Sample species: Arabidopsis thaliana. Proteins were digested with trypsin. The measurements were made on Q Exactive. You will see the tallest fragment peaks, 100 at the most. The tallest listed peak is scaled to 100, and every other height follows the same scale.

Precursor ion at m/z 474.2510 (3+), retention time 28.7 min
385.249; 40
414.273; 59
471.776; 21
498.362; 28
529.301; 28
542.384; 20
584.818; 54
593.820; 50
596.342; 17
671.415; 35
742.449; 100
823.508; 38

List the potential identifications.
SFEDSLAEKPAVK (99%)

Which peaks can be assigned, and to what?
* 742.449 = y7
* 414.273 = y4
* 584.818 = y11-H2O 2+
* 593.820 = y11 2+
* 671.415 = y6
* 529.301 = y10 2+